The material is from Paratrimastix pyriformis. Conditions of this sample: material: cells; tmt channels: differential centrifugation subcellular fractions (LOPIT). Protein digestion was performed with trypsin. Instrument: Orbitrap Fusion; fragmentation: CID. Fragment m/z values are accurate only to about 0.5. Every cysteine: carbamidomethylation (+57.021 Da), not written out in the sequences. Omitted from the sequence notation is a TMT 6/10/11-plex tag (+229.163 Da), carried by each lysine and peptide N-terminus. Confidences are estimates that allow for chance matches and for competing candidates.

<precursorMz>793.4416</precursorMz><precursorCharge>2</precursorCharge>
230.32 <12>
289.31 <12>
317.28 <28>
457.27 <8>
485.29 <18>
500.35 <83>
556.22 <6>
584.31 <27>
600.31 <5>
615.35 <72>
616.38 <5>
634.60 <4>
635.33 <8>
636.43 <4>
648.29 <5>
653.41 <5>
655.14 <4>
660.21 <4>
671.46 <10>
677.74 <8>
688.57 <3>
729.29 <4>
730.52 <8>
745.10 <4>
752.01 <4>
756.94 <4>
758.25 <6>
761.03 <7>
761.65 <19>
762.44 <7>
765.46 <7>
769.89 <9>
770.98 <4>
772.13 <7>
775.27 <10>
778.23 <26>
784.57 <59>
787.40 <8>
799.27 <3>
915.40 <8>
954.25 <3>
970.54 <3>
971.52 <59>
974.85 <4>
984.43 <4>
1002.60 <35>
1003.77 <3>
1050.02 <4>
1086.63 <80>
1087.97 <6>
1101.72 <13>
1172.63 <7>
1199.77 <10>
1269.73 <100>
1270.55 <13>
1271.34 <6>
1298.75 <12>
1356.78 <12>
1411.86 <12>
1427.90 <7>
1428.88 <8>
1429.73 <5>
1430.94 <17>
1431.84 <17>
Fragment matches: y4 500.35 | y5 615.35 | y6 730.52 | y7 787.40 | y8 915.40 | y9 1002.60 | y10 1101.72 | y11 1172.63 | y12 1269.73 | y12^2 635.33 | b1 317.28 | b3 485.29 | b4 584.31 | b5 671.46 | b8 971.52 | b9 1086.63 | b10 1199.77 | b11 1298.75 | b12 1411.86 | b5-H2O 653.41 | a1 289.31 | a3 457.27 | parent-H2O^2 784.57 | y5 isotope 616.38 | y9 isotope 1003.77 | y12 isotope 1270.55
Peptide candidates:
  SPAVSQGDDLVLR [0.99]
Modified residues: only the fixed ones
Molecular formula: C65[13C]4H117N18[15N]O23
Theoretical neutral mass: 1584.8674 Da
Precursor error: +0.8 ppm
Share of listed intensity explained: 72%
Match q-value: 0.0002
Observed mass: 1584.869 Da